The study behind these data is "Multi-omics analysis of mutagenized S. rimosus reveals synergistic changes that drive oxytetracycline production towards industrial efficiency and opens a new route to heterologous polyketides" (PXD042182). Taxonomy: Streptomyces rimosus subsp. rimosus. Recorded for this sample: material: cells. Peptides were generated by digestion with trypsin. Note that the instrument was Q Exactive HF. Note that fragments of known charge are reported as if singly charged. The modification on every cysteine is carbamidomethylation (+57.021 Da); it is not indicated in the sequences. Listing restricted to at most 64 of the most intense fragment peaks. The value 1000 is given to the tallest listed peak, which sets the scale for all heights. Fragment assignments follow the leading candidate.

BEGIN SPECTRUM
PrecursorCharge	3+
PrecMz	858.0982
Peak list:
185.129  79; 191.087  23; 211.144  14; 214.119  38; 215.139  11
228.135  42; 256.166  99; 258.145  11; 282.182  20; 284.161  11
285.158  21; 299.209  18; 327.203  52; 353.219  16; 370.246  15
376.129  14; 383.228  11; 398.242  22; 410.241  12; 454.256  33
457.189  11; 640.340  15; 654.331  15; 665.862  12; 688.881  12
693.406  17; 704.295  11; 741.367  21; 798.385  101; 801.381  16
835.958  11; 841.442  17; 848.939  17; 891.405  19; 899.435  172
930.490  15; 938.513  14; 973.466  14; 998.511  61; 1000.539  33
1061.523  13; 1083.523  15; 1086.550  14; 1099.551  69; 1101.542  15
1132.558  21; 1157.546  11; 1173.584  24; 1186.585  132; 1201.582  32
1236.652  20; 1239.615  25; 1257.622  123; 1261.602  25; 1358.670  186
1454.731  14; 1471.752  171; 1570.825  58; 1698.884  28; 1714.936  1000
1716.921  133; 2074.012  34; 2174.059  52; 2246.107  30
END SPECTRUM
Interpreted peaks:
* 454.256 = y4
* 654.331 = y6
* 741.367 = y7
* 798.385 = y8
* 899.435 = y9
* 998.511 = y10
* 1099.551 = y11
* 1186.585 = y12
* 1257.622 = y13
* 1358.670 = y14
* 1471.752 = y15
* 1570.825 = y16
* 1698.884 = y18
* 973.466 = y20²⁺
* 2074.012 = y22
* 2246.107 = y24
* 185.129 = b2
* 256.166 = b3
* 327.203 = b4
* 398.242 = b5
* 1101.542 = b13
* 1239.615 = y13-H2O
* 1454.731 = y15-NH3
* 1083.523 = b13-H2O
* 299.209 = a4
* 370.246 = a5
* 214.119 = int. AAA
* 215.139 = int. LT
* 228.135 = int. GAV
* 258.145 = int. VTG
* 376.129 = int. GASC
Potential peptides:
1. ALAAATGASCGAVLTASTVTGSAEHAAR 0.99
Formula: C105H178N34O39S; Theoretical neutral mass: 2571.2711 Da; Precursor error: +0.6 ppm; Matched intensity: 50%; Cleavages seen: 19 of 27; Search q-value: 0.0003; Observed mass: 2571.273 Da